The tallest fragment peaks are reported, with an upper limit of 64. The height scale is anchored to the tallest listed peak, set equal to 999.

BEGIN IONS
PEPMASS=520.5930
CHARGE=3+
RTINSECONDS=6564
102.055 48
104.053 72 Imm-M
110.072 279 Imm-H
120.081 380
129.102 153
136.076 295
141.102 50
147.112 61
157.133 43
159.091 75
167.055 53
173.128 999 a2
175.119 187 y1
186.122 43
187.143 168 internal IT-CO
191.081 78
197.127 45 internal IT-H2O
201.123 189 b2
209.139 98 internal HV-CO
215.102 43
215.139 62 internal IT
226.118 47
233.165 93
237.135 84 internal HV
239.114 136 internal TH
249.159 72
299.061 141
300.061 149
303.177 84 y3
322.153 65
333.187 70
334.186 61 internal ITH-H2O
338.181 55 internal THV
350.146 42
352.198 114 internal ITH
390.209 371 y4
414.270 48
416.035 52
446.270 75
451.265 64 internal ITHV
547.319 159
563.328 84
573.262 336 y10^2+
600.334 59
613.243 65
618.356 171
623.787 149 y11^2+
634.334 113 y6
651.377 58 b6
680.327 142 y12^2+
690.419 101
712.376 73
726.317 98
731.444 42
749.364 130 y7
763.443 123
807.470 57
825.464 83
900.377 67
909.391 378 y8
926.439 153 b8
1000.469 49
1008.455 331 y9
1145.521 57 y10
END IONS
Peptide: SLITHVC(+57.02)DLMSGAR
Match probability: 99%
PTMs: carbamidomethylation on C7
Calculated monoisotopic mass: 1558.7596 Da
Mass error: -1.5 ppm
Matched intensity: 59%
Cleavages seen: 10 of 13
Source protein: Glutamate receptor ionotropic, NMDA 2A (Grin2a, P35436)
Residues: 81-94
Neutral mass: 1558.757 Da
Stretches of unproven order: S1-L2, L9-M10, G12-A13
Likely also present: VDFPQDQLATLTGR [z=3] - b2 215.102, y3 333.187, y4 446.270, y5 547.319, y6 618.356, y7 731.444

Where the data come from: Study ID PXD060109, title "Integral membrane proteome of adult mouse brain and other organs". The sample comes from Mus musculus. The sample: genotype: wild type; material: forebrain; extract: integral membrane fraction (carbonate-extracted); time: adult. Peptides were generated by digestion with trypsin.